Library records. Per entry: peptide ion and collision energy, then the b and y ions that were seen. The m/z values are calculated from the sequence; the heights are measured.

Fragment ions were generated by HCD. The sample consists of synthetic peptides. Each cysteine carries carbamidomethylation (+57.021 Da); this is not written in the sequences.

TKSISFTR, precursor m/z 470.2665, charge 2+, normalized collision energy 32
175.119 / 7 y1+
230.150 / 12 b2+
317.182 / 4 b3+
419.743 / 6 y7++
423.235 / 2 y3+
510.267 / 16 y4+
623.351 / 16 y5+
710.383 / 100 y6+
838.478 / 2 y7+

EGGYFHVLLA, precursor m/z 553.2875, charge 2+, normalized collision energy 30
187.071 / 9 b2+
203.139 / 100 y2+
244.093 / 4 b3+
346.145 / 4 b6++
350.213 / 9 y6++
395.680 / 11 b7++
407.156 / 2 b4+
452.222 / 6 b8++
552.350 / 6 y5+
691.283 / 17 b6+
699.419 / 9 y6+
790.352 / 40 b7+
903.436 / 70 b8+
919.504 / 4 y8+
976.525 / 4 y9+
1016.520 / 9 b9+

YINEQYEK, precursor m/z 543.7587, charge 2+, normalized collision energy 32
147.113 / 6 y1+
276.155 / 4 y2+
277.155 / 13 b2+
391.198 / 2 b3+
439.219 / 13 y3+
567.277 / 9 y4+
696.320 / 11 y5+
810.363 / 100 y6+
811.362 / 26 b6+
923.447 / 18 y7+

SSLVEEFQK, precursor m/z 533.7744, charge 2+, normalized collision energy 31
147.113 / 8 y1+
175.071 / 21 b2+
275.171 / 10 y2+
288.155 / 21 b3+
387.224 / 5 b4+
390.200 / 3 y6++
422.240 / 17 y3+
446.742 / 6 y7++
551.282 / 19 y4+
645.309 / 2 b6+
680.325 / 93 y5+
779.393 / 100 y6+
892.477 / 39 y7+
979.509 / 4 y8+

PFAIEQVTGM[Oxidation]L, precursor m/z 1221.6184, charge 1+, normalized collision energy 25
245.128 / 2 b2+
279.137 / 1 y2+
316.166 / 12 b3+
336.159 / 1 y3+
429.250 / 17 b4+
437.206 / 9 y4+
536.275 / 6 y5+
558.292 / 21 b5+
664.333 / 20 y6+
686.351 / 61 b6+
785.419 / 100 b7+
793.376 / 12 y7+
886.467 / 46 b8+
906.460 / 6 y8+
943.488 / 24 b9+
977.497 / 6 y9+
1090.524 / 40 b10+

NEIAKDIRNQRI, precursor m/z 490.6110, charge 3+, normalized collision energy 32
132.102 / 2 y1+
244.093 / 22 b2+
343.706 / 41 y5++
357.177 / 8 b3+
400.248 / 100 y6++
457.762 / 8 y7++
521.809 / 11 y8++
530.305 / 4 y4+
557.328 / 89 y9++
613.870 / 70 y10++
671.336 / 12 b6+
678.391 / 14 y11++
686.406 / 1 y5+